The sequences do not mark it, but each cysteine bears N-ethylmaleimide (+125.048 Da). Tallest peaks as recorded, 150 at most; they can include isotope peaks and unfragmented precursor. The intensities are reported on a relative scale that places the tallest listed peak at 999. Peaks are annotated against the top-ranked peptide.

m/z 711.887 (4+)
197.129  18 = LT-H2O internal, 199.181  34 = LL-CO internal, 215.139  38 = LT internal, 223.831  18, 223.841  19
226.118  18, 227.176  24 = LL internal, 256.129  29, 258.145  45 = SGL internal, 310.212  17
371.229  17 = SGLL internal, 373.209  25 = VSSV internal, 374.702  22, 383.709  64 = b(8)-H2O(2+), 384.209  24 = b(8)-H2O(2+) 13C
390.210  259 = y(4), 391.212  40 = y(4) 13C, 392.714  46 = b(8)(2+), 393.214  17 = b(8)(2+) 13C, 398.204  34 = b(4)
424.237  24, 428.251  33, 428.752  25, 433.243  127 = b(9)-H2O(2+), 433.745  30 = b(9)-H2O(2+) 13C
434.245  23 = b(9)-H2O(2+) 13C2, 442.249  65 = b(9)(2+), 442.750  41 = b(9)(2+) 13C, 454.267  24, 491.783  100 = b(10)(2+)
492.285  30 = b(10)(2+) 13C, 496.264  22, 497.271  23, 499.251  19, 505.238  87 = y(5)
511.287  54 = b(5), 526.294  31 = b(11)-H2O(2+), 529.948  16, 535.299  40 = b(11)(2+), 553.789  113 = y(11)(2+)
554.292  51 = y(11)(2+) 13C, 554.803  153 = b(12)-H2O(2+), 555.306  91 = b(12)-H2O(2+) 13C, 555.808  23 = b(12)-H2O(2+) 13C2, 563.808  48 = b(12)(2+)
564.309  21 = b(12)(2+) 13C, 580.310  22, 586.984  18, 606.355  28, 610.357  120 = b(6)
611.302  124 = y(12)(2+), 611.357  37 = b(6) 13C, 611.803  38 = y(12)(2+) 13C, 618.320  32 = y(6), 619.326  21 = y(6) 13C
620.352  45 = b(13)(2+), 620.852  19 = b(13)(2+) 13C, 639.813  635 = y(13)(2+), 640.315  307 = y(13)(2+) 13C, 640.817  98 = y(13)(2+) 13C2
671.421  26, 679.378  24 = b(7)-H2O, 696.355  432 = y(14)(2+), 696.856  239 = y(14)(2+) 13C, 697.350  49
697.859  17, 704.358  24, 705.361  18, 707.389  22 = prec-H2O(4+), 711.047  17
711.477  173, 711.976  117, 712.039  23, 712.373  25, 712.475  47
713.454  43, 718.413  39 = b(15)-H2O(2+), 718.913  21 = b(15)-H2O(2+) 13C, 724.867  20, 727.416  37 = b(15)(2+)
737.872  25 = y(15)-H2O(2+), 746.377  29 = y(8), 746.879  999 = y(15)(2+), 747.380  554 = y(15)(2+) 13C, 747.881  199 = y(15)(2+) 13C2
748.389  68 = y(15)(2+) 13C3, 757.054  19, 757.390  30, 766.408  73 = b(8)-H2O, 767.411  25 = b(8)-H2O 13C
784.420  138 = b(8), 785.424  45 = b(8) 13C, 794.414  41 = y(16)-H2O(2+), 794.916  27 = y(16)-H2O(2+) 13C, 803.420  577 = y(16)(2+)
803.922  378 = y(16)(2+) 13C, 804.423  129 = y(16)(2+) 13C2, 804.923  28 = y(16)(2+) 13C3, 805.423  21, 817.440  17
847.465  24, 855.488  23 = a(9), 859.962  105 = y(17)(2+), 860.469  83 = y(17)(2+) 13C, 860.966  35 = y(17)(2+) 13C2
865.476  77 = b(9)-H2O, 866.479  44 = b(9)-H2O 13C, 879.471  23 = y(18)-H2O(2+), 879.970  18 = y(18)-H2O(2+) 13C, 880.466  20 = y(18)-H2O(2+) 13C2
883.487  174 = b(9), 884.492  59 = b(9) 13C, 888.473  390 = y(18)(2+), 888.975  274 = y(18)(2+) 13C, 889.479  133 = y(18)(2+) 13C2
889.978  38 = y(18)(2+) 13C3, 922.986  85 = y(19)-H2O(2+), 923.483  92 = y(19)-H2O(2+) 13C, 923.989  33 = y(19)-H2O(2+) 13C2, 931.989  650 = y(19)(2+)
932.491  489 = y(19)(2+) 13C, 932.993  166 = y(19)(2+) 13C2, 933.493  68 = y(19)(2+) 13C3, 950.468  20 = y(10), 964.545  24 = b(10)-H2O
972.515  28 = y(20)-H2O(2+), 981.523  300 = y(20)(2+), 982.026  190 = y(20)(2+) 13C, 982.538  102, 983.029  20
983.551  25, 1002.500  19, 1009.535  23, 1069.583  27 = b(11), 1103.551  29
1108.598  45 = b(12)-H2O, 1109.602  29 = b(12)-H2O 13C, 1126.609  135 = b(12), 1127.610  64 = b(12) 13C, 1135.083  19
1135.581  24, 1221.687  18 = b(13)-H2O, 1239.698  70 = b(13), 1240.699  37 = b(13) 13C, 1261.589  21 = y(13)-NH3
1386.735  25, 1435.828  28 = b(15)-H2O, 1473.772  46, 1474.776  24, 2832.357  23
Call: [Delta:H(2)C(2)]-AGKDLVSSVVSGLLTIGDRFGGALDGSAR
Conf.: 85%
PTMs: an acetaldehyde adduct on the N-terminus
Calculated mass: 2843.5141 Da

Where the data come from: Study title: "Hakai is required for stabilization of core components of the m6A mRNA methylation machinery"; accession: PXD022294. The sample comes from Drosophila melanogaster. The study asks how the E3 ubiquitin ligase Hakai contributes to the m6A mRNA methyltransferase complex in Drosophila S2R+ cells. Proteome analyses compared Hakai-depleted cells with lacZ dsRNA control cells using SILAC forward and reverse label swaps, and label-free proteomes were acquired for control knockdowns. Protein digestion was performed with trypsin. Acquisition: HCD on Q Exactive Plus.